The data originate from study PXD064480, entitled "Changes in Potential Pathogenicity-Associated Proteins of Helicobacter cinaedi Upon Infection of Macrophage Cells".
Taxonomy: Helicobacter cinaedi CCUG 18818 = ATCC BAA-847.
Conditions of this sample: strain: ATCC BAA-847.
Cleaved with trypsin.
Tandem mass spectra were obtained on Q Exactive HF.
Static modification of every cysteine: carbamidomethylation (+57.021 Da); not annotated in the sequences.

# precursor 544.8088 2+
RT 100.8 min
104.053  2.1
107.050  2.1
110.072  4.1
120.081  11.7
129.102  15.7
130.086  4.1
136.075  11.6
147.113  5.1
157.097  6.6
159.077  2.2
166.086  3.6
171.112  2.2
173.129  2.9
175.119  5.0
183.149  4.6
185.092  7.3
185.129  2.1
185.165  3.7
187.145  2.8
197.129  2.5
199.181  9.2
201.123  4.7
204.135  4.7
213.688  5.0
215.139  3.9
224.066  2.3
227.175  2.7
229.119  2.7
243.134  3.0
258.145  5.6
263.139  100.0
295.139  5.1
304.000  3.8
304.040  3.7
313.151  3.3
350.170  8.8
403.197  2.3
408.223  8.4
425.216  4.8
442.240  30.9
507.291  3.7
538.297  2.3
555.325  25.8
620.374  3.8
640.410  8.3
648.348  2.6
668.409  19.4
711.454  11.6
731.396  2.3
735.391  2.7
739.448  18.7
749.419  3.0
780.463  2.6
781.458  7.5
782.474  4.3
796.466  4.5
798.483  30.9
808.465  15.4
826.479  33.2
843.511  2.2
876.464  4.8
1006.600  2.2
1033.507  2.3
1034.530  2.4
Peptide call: RVADIIASPF - 99%
Theoretical neutral mass: 1087.6026 Da
Precursor mass error: +0.4 ppm
Share of listed intensity explained: 69%
Backbone bonds with an ion: 6 of 9
Source protein: ATP synthase subunit delta (atpH, A0AAI8MMW3)
Organism: Helicobacter cinaedi
Observed mass: 1087.603 Da
Order not fixed by the main ion series: R1-D4
Ions assigned:
ion	m/z
immonium F	120.081
SP-CO internal	157.097
AS internal	159.077
y(1)	166.086
VA internal	171.112
SP internal	185.092
IA internal	185.129
II-CO internal	199.181
DI-CO internal	201.123
II internal	227.175
DI internal	229.119
y(2)	263.139
y(3)	350.170
y(4)-H2O	403.197
b(4)-NH3	425.216
b(4)	442.240
b(5)-NH3	538.297
b(5)	555.325
a(6)	640.410
b(6)	668.409
a(7)	711.454
b(7)	739.448
a(8)	798.483
b(8)-H2O	808.465
b(8)	826.479